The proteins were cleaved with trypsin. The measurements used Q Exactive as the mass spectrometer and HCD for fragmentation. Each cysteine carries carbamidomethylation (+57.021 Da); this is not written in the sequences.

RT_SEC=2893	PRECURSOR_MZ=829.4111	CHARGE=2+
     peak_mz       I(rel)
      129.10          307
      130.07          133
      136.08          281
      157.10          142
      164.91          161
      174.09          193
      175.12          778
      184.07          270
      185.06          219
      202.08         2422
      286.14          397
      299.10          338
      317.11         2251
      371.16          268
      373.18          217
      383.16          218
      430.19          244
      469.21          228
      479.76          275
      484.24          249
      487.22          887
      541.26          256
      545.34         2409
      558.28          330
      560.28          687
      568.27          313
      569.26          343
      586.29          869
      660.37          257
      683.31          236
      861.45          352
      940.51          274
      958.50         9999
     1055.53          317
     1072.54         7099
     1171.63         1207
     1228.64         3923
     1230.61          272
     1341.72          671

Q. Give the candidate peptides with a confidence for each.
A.
* NSDLGVNPSNDGSIIR (almost certain)

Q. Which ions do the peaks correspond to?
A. y9 at 958.50, y10 at 1072.54, y12 at 1228.64, b2 at 202.08, y5 at 545.34, b3 at 317.11, y11 at 1171.63, b5 at 487.22, b6 at 586.29, y1 at 175.12, y13 at 1341.72, internal DLG at 286.14, y8 at 861.45, b6-NH3 at 569.26, b3-H2O at 299.10, y10-NH3 at 1055.53, b6-H2O at 568.27, internal GV-CO at 129.10, y9++ at 479.76, b2-H2O at 184.07, y6 at 660.37, b4 at 430.19, b7-NH3 at 683.31, b5-H2O at 469.21, b2-NH3 at 185.06, internal SDLG at 373.18, a2 at 174.09, internal GV at 157.10

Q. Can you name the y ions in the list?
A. y1, y5, y6, y8, y9, y10, y11, y12 and y13.